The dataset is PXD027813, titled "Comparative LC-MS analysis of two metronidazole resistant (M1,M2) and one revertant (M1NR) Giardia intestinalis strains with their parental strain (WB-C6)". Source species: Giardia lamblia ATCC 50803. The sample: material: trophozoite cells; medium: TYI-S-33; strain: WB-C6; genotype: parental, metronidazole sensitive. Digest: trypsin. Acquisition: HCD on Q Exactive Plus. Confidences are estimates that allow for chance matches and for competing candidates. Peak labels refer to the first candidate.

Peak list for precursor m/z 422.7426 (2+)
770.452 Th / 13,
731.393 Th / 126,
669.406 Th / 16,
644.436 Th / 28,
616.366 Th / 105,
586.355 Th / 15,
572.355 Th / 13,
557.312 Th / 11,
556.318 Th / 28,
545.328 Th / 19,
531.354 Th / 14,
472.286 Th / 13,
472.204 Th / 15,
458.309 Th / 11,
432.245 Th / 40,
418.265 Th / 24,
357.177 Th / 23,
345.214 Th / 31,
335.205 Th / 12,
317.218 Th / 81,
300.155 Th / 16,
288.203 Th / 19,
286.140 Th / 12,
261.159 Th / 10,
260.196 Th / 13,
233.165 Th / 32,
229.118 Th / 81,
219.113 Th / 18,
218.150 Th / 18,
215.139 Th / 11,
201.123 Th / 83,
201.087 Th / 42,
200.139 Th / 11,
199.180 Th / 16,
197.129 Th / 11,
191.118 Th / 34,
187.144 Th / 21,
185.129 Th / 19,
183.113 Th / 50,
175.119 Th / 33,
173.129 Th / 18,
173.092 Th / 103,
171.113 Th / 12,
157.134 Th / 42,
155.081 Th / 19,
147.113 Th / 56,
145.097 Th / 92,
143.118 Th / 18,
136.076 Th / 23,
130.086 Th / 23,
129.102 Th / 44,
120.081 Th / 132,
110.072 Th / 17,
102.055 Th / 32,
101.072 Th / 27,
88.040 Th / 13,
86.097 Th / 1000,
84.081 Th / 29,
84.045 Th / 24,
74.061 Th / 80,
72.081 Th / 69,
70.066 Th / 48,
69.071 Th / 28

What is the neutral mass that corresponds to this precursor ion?
First m/z − 1.00728, then × 2: 843.471 Da.

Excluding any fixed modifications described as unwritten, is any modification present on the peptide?
No, none.

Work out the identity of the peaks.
{"84.081": "imm. K-NH3", "86.097": "imm. L/I", "88.040": "imm. D", "129.102": "y1-H2O", "130.086": "y1-NH3", "143.118": "internal-GL-CO", "147.113": "y1", "157.134": "internal-AI-CO", "171.113": "internal-GL", "185.129": "internal-AI", "201.123": "a2", "229.118": "b2", "260.196": "y2", "286.140": "internal-IDG", "300.155": "b3", "317.218": "y3", "357.177": "internal-AIDG", "432.245": "y4", "545.328": "y5", "616.366": "y6", "731.393": "y7"}

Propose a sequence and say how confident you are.
IDAIDGLK, 0.99

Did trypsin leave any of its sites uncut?
Missed cleavages: none.

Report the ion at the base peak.
The ion at m/z 86.097 is imm. L/I, corresponding to the immonium ion of leucine or isoleucine.